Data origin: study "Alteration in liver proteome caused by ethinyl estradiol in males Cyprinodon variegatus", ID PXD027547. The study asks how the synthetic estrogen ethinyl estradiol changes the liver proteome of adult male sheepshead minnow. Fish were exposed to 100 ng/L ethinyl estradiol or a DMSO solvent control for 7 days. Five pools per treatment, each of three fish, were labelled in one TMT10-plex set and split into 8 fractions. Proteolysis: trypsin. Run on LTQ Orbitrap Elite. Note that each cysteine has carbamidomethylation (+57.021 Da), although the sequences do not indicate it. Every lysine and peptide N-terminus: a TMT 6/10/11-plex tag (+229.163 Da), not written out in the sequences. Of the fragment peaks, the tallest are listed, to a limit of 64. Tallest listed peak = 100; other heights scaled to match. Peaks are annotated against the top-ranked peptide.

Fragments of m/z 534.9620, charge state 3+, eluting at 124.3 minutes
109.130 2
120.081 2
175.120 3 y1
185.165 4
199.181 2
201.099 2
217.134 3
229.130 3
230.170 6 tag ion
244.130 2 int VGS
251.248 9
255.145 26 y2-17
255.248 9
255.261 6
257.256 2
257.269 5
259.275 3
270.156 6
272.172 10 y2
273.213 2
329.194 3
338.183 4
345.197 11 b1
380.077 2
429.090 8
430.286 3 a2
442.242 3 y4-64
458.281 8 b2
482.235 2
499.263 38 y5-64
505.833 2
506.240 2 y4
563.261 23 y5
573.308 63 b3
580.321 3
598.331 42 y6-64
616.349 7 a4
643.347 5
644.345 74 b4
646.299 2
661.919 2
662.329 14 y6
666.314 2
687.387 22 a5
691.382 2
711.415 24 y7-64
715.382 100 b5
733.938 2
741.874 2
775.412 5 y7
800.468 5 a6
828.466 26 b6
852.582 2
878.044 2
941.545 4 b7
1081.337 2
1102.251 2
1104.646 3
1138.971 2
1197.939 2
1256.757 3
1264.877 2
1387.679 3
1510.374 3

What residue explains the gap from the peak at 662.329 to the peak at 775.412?
The gap is 113.083, which matches leucine or isoleucine (L/I), residue mass 113.084.

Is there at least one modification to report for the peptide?
Yes, the peptide carries oxidation on M11.

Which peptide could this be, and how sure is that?
DIDAAILVGSM[+15.9949]PR
Reliability: near certain

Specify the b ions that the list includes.
b1, b2, b3, b4, b5, b6 and b7.

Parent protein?
Malate dehydrogenase (A0A3Q2D570), residues 97 to 109 (shared; other genes: 1).